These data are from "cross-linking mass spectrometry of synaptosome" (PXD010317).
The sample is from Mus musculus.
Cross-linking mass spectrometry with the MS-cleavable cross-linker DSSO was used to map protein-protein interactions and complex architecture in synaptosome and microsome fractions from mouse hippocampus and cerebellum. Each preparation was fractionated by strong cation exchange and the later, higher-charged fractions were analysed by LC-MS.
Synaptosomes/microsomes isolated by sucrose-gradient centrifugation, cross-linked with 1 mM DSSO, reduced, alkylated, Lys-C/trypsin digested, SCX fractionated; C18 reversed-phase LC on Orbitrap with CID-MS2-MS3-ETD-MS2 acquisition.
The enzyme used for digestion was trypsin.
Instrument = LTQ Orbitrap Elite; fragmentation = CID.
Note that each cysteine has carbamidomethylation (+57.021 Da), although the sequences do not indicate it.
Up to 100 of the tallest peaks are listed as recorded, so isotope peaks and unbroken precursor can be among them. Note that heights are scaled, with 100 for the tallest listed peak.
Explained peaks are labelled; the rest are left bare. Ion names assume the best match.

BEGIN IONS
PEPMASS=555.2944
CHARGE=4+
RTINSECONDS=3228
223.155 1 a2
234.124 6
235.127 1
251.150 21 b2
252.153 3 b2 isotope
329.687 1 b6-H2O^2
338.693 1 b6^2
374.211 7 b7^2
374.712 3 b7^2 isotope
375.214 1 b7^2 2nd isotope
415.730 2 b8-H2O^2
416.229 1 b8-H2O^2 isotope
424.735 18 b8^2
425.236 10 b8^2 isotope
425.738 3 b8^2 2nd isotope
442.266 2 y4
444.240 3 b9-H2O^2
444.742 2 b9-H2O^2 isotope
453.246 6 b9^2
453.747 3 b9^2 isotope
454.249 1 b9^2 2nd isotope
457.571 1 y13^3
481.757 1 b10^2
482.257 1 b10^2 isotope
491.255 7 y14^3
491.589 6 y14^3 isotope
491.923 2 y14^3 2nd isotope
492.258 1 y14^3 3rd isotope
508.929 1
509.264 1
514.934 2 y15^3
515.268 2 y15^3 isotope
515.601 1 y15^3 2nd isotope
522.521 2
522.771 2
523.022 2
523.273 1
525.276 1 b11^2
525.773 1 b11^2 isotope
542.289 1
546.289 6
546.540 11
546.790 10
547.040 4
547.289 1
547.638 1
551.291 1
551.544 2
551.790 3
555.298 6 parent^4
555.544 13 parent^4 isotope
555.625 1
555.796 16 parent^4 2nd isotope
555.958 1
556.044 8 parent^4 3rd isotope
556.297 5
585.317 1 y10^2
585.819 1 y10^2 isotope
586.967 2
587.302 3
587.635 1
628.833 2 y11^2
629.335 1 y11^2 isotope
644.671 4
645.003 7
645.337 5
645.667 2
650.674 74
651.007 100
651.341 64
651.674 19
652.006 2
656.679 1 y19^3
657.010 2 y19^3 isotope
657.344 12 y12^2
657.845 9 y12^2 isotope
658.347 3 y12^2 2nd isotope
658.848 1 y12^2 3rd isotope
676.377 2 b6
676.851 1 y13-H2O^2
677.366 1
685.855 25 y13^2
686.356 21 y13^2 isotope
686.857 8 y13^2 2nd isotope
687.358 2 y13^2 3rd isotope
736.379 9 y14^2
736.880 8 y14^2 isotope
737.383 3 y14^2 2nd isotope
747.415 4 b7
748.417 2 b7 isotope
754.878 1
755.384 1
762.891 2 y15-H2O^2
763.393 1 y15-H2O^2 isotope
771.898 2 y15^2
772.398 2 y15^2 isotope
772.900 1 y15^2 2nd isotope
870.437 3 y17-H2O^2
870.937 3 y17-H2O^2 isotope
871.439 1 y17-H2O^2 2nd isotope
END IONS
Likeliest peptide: IHPLSQATGGSSNIRQEPTPK - high, 90%
PTMs: none; Formula: C94H156N30O32; Mass error: -0.8 ppm; From protein: Cyclin-dependent kinase-like 5 (Cdkl5, Q3UTQ8); Measured neutral mass: 2217.148 Da; Order not fixed by the main ion series: I1-H2, P3-Q6, S12-E17, P18-K21